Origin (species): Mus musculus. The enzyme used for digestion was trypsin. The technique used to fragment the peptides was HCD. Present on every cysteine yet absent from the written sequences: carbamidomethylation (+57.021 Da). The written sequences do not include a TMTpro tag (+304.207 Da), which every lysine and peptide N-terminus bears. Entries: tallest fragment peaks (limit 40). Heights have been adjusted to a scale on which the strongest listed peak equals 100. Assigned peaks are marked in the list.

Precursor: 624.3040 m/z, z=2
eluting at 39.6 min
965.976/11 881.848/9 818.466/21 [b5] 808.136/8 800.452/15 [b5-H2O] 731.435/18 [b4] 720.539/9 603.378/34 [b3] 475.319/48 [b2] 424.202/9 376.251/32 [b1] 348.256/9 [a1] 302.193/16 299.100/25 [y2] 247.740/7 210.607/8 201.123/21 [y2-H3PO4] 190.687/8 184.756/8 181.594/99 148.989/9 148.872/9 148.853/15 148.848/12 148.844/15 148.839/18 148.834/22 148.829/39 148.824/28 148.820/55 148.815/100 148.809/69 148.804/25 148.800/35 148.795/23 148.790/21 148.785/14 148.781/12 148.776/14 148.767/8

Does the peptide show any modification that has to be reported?
Yes, the peptide has phosphorylation on S8.

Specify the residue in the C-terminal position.
S (serine).

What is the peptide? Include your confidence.
AVQQSMLS[Phospho] - 0.98